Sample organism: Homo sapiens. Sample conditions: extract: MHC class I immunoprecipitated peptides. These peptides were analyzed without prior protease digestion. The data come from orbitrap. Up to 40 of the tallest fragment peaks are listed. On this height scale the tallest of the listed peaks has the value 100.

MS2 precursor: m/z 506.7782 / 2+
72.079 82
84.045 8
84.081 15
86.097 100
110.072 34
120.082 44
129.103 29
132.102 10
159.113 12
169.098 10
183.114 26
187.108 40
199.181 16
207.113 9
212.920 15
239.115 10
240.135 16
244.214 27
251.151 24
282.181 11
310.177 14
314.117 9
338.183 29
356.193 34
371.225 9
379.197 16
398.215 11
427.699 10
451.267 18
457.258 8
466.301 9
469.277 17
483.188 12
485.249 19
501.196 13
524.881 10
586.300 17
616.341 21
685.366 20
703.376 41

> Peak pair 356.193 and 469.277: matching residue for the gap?
The spacing comes out at 113.084. That corresponds to leucine or isoleucine (L/I), residue mass 113.084.

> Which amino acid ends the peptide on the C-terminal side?
Valine, i.e. V.

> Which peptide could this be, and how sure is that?
[Gln->pyro-Glu]-QVVSFLHTV
Match confidence: 0.99

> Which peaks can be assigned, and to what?
72.079 = imm V, 84.045 = a1, 86.097 = imm L/I, 110.072 = imm H, 120.082 = imm F, 159.113 = internal VS-CO, 169.098 = internal VS-H2O, 183.114 = a2, 187.108 = internal VS, 239.115 = internal HT, 251.151 = internal LH, 282.181 = a3, 310.177 = b3, 338.183 = y3-H2O, 356.193 = y3, 379.197 = b4-H2O, 398.215 = internal FLH, 451.267 = y8++, 469.277 = y4, 485.249 = internal SFLH, 616.341 = y5, 685.366 = y6-H2O, 703.376 = y6

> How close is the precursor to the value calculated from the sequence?
The error is +2.9 ppm, given a calculated m/z of 506.7767.

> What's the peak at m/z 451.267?
The peak at m/z 451.267 is the ion y8++, which here means the last 8 residues (VVSFLHTV), charge 2+.

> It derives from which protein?
Transcriptional regulator ATRX (ATRX, P46100), residues 1603 to 1611.